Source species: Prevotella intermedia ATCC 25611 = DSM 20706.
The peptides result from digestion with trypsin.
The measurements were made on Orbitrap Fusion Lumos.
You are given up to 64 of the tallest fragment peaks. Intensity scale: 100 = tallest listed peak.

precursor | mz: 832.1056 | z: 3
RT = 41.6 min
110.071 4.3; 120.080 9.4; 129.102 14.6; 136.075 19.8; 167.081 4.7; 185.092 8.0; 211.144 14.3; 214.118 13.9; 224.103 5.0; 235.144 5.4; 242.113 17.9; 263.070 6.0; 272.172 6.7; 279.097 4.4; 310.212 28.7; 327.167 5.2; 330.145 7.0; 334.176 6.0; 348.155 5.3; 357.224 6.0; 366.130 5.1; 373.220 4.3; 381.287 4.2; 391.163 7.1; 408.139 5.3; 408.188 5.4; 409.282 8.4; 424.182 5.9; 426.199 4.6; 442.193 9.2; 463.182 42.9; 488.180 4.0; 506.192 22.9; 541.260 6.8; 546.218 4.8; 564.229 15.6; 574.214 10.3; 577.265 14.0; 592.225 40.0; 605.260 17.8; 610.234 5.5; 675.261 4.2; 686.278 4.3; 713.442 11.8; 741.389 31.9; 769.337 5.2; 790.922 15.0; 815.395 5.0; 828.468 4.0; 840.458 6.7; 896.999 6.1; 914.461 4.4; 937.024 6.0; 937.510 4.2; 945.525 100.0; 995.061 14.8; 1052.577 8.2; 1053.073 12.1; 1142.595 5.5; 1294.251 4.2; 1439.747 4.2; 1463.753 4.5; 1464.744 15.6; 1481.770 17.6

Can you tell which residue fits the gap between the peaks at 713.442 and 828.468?
The distance between the peaks is 115.026, which fits the residue mass of aspartate (D), 115.027.

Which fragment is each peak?
211.144  int(PL)
263.070  b2
272.172  y2
310.212  int(VPL)
327.167  b3-CH4SO
357.224  y6++
391.163  b3
409.282  int(VPLV)
442.193  b4-CH4SO
488.180  b4-H2O
506.192  b4
541.260  b5-CH4SO
577.265  a5
605.260  b5
713.442  y6
741.389  y13++
790.922  y14++
815.395  b7
828.468  y7
840.458  y15++
896.999  y16++
914.461  b8
945.525  y17++
995.061  y18++
1052.577  y19++
1053.073  y19++ iso1
1142.595  y10
1463.753  y13-H2O
1464.744  y13-NH3
1481.770  y13

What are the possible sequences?
M(+15.99)DKDVPLVVPEINAEDALTRPR (0.99)